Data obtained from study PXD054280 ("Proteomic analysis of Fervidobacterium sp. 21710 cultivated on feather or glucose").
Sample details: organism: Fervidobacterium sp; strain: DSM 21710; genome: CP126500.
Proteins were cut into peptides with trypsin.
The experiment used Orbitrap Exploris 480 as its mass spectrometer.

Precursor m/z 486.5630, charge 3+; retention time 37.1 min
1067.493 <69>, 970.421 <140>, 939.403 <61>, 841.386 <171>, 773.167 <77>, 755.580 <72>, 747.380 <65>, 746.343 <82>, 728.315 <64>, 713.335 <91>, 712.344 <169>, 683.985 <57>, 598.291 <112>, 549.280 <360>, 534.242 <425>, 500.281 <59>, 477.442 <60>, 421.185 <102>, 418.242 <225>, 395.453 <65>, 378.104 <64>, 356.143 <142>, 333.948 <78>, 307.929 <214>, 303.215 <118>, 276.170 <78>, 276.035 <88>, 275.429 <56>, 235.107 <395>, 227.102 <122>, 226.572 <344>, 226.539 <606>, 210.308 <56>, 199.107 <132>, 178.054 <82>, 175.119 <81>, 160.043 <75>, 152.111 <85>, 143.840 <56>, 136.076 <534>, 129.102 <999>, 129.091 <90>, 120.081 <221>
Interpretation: DFKPEEYMDRK [0.99]
PTMs: none
Calculated mass: 1456.6657 Da
Intensity explained: 64%
Bond coverage: 8 of 10
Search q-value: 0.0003
Order not fixed by the main ion series: D1-F2, R10-K11
Peak labels: 120.08: imm F | 129.10: y1-H2O | 136.08: imm Y | 152.11: y2++ | 199.11: internal PE-CO | 227.10: internal PE | 235.11: a2 | 276.17: internal FK | 303.22: y2 | 356.14: internal PEE | 418.24: y3 | 534.24: y8++ | 549.28: y4 | 598.29: y9++ | 712.34: y5 | 728.32: b6-H2O | 746.34: b6 | 841.39: y6 | 970.42: y7 | 1067.49: y8